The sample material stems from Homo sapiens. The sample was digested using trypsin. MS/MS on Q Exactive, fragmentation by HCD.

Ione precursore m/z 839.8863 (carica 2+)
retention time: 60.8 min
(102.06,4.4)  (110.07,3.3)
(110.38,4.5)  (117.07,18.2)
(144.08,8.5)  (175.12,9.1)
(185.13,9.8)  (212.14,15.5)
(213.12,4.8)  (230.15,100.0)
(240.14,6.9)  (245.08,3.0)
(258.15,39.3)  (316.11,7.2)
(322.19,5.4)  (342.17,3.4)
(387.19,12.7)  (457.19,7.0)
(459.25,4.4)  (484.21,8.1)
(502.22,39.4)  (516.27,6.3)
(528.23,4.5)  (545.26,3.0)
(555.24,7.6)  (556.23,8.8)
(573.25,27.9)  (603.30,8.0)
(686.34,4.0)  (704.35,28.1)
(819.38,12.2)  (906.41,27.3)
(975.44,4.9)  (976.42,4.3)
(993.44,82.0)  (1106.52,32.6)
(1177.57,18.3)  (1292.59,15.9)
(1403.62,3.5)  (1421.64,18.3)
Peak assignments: imm E at 102.06 | imm H at 110.07 | a1+ at 117.07 | y1+ at 175.12 | internal AL at 185.13 | a2+ at 230.15 | b2-H2O+ at 240.14 | internal ED at 245.08 | b2+ at 258.15 | internal EDA at 316.11 | y2+ at 322.19 | b3+ at 387.19 | y3+ at 459.25 | b4-H2O+ at 484.21 | b4+ at 502.22 | y4+ at 516.27 | a5+ at 545.26 | b5-H2O+ at 555.24 | b5+ at 573.25 | y5+ at 603.30 | b6+ at 686.34 | y6+ at 704.35 | y7+ at 819.38 | y8+ at 906.41 | b9+ at 975.44 | y9-NH3+ at 976.42 | y9+ at 993.44 | y10+ at 1106.52 | y11+ at 1177.57 | y12+ at 1292.59 | y13-H2O+ at 1403.62 | y13+ at 1421.64
Peptide call: [+57.0215]-SLEDALSSDTSGHFR
Match confidence: 60%
Precursor neutral mass: 1677.758 Da